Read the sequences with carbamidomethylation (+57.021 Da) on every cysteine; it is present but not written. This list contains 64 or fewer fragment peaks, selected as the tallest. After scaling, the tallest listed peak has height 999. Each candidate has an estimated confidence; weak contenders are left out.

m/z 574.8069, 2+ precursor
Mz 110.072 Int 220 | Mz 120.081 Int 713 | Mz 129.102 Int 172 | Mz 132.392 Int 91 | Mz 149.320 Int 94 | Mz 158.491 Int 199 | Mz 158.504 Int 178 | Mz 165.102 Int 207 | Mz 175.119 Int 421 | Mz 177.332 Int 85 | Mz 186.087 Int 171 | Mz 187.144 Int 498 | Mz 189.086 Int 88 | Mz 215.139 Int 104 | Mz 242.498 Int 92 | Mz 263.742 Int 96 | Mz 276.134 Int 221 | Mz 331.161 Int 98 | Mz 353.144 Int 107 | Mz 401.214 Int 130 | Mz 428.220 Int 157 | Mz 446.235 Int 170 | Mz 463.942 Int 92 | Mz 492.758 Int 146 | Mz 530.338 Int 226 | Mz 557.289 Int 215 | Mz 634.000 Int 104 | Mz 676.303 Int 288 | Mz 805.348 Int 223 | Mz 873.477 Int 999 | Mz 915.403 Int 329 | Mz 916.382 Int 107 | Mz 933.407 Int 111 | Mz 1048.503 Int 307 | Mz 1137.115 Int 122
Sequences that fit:
1. FQDEVGGKLR, 0.90
Elemental formula: C50H81N15O16 | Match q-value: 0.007 | Observed mass: 1147.599 Da | Residues whose order the peaks leave open: F1-Q2, D3-V5, G6-L9
What each peak is:
120.081 → immonium F
175.119 → y1
276.134 → b2
492.758 → y9-NH3^2
530.338 → y5
873.477 → y8

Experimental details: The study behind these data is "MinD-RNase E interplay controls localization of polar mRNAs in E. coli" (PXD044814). Sample source (organism): Escherichia coli. Sample details: strain: chi1488 (minicell-producing); material: minicells (cell poles); extract: anti-GFP pull-down of MS2-GFP-bound RNA, on-bead tryptic digest. Digestion of the proteins employed trypsin. Tandem mass spectra were obtained on Q Exactive Plus. Charge deconvolution was applied to those fragments whose charge was readable.